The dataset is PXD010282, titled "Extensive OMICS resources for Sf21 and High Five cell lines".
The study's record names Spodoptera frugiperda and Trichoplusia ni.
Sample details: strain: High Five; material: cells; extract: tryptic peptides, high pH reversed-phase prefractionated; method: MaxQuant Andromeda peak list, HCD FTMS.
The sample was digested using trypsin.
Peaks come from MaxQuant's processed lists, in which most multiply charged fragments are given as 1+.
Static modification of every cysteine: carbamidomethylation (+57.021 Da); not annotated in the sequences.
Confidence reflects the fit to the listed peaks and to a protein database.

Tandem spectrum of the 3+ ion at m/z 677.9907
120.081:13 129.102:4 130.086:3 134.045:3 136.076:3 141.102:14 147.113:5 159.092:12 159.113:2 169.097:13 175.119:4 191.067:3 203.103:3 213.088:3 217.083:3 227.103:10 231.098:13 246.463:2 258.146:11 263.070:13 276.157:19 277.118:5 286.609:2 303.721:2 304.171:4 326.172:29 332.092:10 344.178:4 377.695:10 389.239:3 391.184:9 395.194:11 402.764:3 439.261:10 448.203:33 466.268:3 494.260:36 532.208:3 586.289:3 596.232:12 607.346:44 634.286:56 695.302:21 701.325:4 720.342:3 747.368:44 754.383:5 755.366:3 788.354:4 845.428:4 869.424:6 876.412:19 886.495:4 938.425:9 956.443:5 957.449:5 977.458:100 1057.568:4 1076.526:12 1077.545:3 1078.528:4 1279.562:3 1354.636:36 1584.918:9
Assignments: y8 = 977.458 | y5 = 634.286 | b6 = 607.346 | y6 = 747.368 | b5 = 494.260 | y4 = 448.203 | internal-PEV = 326.172 | y2 = 276.157 | y7 = 876.412 | a2 = 141.102 | internal-M(ox)D = 263.070 | b2 = 169.097 | internal-TE = 231.098 | imm. W = 159.092 | y9 = 1076.526 | y2-H2O = 258.146 | b4 = 395.194 | internal-PE = 227.103 | b9-H2O = 938.425 | y3 = 391.184 | b9 isotope = 957.449 | y1 = 147.113 | b9 = 956.443 | b7 = 754.383 | y1-H2O = 129.102 | internal-PEVIM(ox) = 586.289 | a5 = 466.268 | y1-NH3 = 130.086 | internal-TE-CO = 203.103 | internal-TE-H2O = 213.088
First choice: PAPEVIM(ox)DSVTELWGDEK
Confidence in the match: 99%
Other contenders: none close
PTMs: oxidation on M7 | Theoretical neutral mass: 2030.9507 Da | Error: -0.2 ppm | Intensity explained: 72% | Bonds covered: 14 of 17 | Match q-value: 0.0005 | Observed mass: 2030.950 Da | Order taken from the database: P1-A2, P3-E4, D8-S9